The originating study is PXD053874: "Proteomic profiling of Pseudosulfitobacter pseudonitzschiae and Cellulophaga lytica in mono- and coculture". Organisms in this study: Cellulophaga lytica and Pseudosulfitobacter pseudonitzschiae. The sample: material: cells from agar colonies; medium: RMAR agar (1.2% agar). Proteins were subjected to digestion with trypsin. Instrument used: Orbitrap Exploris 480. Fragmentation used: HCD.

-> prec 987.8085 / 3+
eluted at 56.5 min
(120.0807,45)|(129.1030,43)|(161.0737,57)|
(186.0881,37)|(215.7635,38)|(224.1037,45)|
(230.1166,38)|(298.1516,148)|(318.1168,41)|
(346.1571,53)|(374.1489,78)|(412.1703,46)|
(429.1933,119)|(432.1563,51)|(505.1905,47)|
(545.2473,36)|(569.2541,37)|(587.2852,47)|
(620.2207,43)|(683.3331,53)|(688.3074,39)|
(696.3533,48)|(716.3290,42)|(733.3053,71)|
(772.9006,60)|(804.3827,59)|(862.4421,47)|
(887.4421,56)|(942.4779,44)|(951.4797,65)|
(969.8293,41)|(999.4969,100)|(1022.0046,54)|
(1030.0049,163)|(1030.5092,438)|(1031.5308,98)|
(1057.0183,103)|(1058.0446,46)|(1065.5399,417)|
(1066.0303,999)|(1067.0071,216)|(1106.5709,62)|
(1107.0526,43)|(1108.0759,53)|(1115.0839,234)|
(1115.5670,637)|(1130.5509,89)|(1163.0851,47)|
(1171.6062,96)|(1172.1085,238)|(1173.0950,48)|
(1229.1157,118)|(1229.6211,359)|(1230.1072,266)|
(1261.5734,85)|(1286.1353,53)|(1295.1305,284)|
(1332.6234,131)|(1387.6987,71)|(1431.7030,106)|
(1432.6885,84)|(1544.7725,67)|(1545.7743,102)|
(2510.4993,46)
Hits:
#1 GMGGAMDLVASAENIIVAMMHTNRAGESK | probable
Molecular formula: C121H205N37O41S4
Monoisotopic mass: 2960.3977 Da
Intensity explained: 33%
Cleavages seen: 13 of 28
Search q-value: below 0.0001
From protein: 3-oxoacid CoA-transferase, B subunit (Celly_1410, F0RHX3)
Neutral mass: 2960.404 Da
Peak labels: 862.4421 -> y8, 999.4969 -> y9, 1130.5509 -> y10, 1261.5734 -> y11, 1332.6234 -> y12, 1431.7030 -> y13, 1544.7725 -> y14, 772.9006 -> y14^2, 1030.0049 -> y19^2, 1065.5399 -> y20^2, 1171.6062 -> y22^2, 1229.1157 -> y23^2, 374.1489 -> b5, 505.1905 -> b6, 620.2207 -> b7, 733.3053 -> b8, 129.1030 -> y1-H2O, 346.1571 -> y3-NH3, 1057.0183 -> y20-NH3^2, 1163.0851 -> y22-NH3^2, 1286.1353 -> y24-NH3^2, 161.0737 -> a2, 186.0881 -> int. GGA, 230.1166 -> int. ASA, 1172.1085 -> y22^2 M+1, 1545.7743 -> y14 M+1